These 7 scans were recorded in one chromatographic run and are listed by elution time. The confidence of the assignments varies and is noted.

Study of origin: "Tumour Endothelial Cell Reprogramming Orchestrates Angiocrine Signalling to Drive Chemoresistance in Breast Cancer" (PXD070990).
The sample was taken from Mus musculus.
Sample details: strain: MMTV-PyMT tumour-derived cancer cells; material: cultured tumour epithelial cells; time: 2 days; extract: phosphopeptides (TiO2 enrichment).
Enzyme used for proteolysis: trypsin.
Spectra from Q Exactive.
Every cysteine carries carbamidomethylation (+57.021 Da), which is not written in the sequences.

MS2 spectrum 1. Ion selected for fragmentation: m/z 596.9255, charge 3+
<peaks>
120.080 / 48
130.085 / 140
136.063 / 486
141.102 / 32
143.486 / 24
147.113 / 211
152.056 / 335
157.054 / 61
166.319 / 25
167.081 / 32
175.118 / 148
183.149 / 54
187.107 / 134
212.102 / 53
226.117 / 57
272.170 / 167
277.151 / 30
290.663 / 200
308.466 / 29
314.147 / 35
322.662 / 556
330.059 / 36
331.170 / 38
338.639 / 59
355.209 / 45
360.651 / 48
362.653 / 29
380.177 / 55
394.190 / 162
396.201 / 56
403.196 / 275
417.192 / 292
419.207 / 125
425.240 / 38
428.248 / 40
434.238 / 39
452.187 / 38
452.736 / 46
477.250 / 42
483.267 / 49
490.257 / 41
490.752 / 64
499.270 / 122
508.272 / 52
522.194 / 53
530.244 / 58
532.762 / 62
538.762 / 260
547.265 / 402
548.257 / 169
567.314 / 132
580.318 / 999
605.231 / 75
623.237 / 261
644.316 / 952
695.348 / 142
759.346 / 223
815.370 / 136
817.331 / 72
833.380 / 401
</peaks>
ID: GSEEHT(ph)PLVDPQM(ox)PR (low, 60%) or GS(ph)EEHTPLVDPQM(ox)PR (very low, 35%)
Protein match: Tubby-related protein 3 (Tulp3, O88413)
Fragment ions, taking the likeliest candidate: 175.12 [y1], 272.17 [y2], 419.21 [y3], 547.27 [y4], 644.32 [y5], 322.66 [y5²⁺], 759.35 [y6], 380.18 [y6²⁺], 355.21 [y3-CH4SO], 483.27 [y4-CH4SO], 530.24 [y4-NH3], 580.32 [y5-CH4SO], 290.66 [y5-CH4SO²⁺], 314.15 [y5-NH3²⁺], 695.35 [y6-CH4SO], 477.25 [y8-H2O²⁺], 522.19 [b5-H2O], 623.24 [b6-H3PO4], 360.65 [b7-H3PO4²⁺], 833.38 [b8-H3PO4], 417.19 [b8-H3PO4²⁺], 226.12 [int(PQ)], 425.24 [int(PLVD)]

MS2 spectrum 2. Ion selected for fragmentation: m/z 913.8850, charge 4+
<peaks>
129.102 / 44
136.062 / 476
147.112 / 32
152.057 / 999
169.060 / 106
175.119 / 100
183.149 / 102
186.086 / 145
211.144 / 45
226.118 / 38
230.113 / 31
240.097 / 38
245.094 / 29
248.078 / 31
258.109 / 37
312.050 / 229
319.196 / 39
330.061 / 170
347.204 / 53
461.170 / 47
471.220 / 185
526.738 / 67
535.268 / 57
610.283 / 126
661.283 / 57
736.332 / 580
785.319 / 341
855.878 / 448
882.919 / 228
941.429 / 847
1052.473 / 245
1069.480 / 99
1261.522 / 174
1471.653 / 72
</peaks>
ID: GQNGEDLSTGGAS(ph)PSAEGEPM(ox)SESLVQPGHDSEATK (very low, 30%) or GQNGEDLSTGGASPSAEGEPM(ox)SES(ph)LVQPGHDSEATK (very low, 5%) or GQNGEDLSTGGASPS(ph)AEGEPM(ox)SESLVQPGHDSEATK (very low, 5%) or GQNGEDLS(ph)TGGASPSAEGEPM(ox)SESLVQPGHDSEATK (very low, 5%) or anything else (low, 55%)
Fragment ions, taking the likeliest candidate: 147.11 [y1], 319.20 [y3], 535.27 [y5], 941.43 [y9], 471.22 [y9²⁺], 1069.48 [y10], 610.28 [y17³⁺], 186.09 [b2], 129.10 [y1-H2O], 526.74 [y10-NH3²⁺], 169.06 [b2-NH3], 240.10 [int(AEG-H2O)], 258.11 [int(AEG)], 461.17 [int(EPM(ox)S)], 661.28 [int(PM(ox)SESL)]

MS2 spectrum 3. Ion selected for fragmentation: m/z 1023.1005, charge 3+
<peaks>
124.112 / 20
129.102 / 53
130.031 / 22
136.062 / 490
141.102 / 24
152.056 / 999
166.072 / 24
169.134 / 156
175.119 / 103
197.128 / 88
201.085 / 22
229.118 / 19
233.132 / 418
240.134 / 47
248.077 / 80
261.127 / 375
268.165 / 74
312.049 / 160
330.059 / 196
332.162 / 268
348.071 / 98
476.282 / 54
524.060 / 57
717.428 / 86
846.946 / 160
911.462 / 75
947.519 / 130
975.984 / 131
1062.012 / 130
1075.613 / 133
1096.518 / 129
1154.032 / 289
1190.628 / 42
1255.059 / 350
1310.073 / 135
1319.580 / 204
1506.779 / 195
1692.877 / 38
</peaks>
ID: M(ox)LAESDDS(ph)GDEESVSQTDKTELQSTLR (very high, 98%)
PTMs: oxidation on M1 and phosphorylation on S8 | Protein match: Oxysterol-binding protein 1 (Osbp, Q3B7Z2)
Fragment ions: 175.12 [y1], 476.28 [y4], 717.43 [y6], 947.52 [y8], 1075.61 [y9], 1190.63 [y10], 1506.78 [y13], 1692.88 [y15], 846.95 [y15²⁺], 911.46 [y16²⁺], 975.98 [y17²⁺], 1062.01 [y19²⁺], 261.13 [b2], 332.16 [b3], 1096.52 [y20-H3PO4²⁺], 1154.03 [y21-H3PO4²⁺], 1255.06 [y23-H3PO4²⁺], 1319.58 [y24-H3PO4²⁺], 197.13 [b2-CH4SO], 268.17 [b3-CH4SO], 233.13 [a2], 201.09 [int(AE)]

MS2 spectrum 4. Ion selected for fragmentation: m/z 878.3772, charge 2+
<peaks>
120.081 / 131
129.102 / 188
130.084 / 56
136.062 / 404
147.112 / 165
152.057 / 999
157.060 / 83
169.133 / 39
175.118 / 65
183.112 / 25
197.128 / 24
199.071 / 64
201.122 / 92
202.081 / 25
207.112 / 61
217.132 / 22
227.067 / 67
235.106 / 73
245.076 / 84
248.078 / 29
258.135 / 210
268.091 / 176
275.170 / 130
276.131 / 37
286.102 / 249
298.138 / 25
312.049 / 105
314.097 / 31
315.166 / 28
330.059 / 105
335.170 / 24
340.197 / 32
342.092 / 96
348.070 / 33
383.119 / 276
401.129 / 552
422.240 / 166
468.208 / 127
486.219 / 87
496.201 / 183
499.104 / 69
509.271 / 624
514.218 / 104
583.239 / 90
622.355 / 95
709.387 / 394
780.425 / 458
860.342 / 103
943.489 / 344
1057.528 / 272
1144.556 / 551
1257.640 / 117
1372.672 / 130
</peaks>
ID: SS(ph)EDLSNYASISFQK (low, 50%) or S(ph)SEDLSNYASISFQK (low, 50%)
Protein match: Insulin receptor substrate 1 (Irs1, P35569)
Fragment ions, taking the likeliest candidate: 147.11 [y1], 275.17 [y2], 422.24 [y3], 509.27 [y4], 622.36 [y5], 709.39 [y6], 780.43 [y7], 943.49 [y8], 1057.53 [y9], 1144.56 [y10], 1257.64 [y11], 1372.67 [y12], 499.10 [b4], 129.10 [y1-H2O], 130.08 [y1-NH3], 157.06 [b2-H3PO4], 286.10 [b3-H3PO4], 401.13 [b4-H3PO4], 514.22 [b5-H3PO4], 183.11 [int(LS-H2O)], 201.12 [int(LS)], 202.08 [int(SN)], 207.11 [int(YA-CO)], 227.07 [int(ED-H2O)], 235.11 [int(YA)], 245.08 [int(ED)], 315.17 [int(LSN)], 120.08 [Imm-F]

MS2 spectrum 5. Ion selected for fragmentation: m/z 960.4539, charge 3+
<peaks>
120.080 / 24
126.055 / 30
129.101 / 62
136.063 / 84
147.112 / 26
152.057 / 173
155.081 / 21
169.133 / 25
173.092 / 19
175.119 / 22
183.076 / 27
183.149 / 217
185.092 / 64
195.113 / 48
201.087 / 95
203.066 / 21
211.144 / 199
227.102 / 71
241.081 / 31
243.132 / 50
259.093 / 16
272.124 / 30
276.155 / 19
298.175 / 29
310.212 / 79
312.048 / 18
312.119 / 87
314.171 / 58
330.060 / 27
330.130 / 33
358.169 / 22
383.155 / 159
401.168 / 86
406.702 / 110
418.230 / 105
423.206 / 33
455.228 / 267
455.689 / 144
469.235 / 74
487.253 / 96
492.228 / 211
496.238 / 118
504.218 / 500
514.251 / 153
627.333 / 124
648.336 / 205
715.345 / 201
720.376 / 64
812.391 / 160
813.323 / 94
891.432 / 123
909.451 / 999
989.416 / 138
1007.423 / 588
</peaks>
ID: EAEALLQSM(ox)GLTTDSPIVPPPMS(ph)PSSK (high, 90%)
PTMs: oxidation on M9 and phosphorylation on S23 | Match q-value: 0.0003 | Protein match: Cytoplasmic dynein 1 intermediate chain 2 (Dync1i2, O88487)
Fragment ions: 147.11 [y1], 418.23 [y4], 813.32 [y7], 455.69 [y8²⁺], 1007.42 [y9], 504.22 [y9²⁺], 201.09 [b2], 330.13 [b3], 401.17 [b4], 514.25 [b5], 627.33 [b6], 129.10 [y1-H2O], 487.25 [y5-H3PO4], 715.35 [y7-H3PO4], 358.17 [y7-H3PO4²⁺], 812.39 [y8-H3PO4], 406.70 [y8-H3PO4²⁺], 909.45 [y9-H3PO4], 989.42 [y9-H2O], 455.23 [y9-H3PO4²⁺], 183.08 [b2-H2O], 312.12 [b3-H2O], 383.16 [b4-H2O], 496.24 [b5-H2O], 173.09 [a2], 183.15 [int(PI-CO)], 185.09 [int(SP)], 195.11 [int(PP)], 203.07 [int(DS)], 211.14 [int(PI)], 272.12 [int(AEA)], 298.18 [int(SPI)], 310.21 [int(PIV)], 314.17 [int(EAL)], 423.21 [int(PPPM)]

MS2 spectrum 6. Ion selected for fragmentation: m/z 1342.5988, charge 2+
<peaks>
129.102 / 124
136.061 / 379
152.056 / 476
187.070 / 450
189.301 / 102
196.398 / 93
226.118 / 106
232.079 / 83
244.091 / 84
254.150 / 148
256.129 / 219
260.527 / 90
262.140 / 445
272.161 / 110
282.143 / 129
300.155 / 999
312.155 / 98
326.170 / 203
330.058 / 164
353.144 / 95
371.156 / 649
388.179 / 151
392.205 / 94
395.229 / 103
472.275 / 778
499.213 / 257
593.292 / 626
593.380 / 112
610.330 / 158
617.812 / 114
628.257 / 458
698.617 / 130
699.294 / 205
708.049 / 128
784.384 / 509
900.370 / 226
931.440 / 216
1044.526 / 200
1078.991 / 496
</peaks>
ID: EGLLPASDQEAGGPSDIFSSSS(ph)PLDK (low, 45%) or EGLLPASDQEAGGPSDIFSSS(ph)SPLDK (very low, 5%) or EGLLPASDQEAGGPSDIFSS(ph)SSPLDK (very low, 5%) or anything else (low, 45%)
Fragment ions, taking the likeliest candidate: 262.14 [y2], 472.28 [y4], 900.37 [y8], 187.07 [b2], 300.16 [b3], 129.10 [y1-H2O], 282.14 [b3-H2O], 395.23 [b4-H2O], 272.16 [a3], 256.13 [int(PAS)], 326.17 [int(PLD)], 371.16 [int(PASD)], 499.21 [int(PASDQ)], 628.26 [int(PASDQE)]

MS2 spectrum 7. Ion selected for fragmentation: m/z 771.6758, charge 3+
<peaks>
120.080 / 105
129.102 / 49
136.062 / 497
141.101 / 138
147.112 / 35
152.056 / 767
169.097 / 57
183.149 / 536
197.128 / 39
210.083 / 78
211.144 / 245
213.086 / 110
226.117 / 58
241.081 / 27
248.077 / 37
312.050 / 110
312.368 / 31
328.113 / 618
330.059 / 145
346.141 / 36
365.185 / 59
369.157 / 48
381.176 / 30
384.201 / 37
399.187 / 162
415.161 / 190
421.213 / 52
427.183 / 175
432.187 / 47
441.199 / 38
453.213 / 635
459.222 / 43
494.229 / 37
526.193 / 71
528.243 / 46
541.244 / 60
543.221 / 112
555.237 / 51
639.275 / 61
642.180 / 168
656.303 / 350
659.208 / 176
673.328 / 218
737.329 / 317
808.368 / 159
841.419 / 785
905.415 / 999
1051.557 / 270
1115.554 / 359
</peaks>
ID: QS(ph)SFEIPDDVPLPAGWEM(ox)AK (low, 45%) or QSS(ph)FEIPDDVPLPAGWEM(ox)AK (low, 45%)
Protein match: Transcriptional coactivator YAP1 (Yap1, P46938)
Fragment ions, taking the likeliest candidate: 147.11 [y1], 365.19 [y3], 494.23 [y4], 737.33 [y6], 808.37 [y7], 905.42 [y8], 453.21 [y8²⁺], 1115.55 [y10], 673.33 [y18³⁺], 659.21 [b5], 129.10 [y1-H2O], 841.42 [y8-CH4SO], 421.21 [y8-CH4SO²⁺], 1051.56 [y10-CH4SO], 432.19 [b4-H3PO4], 642.18 [b5-NH3], 226.12 [int(PAG)], 328.11 [int(PDD)], 427.18 [int(PDDV)], 441.20 [int(IPDD)], 541.24 [int(PAGWE)], 120.08 [Imm-F]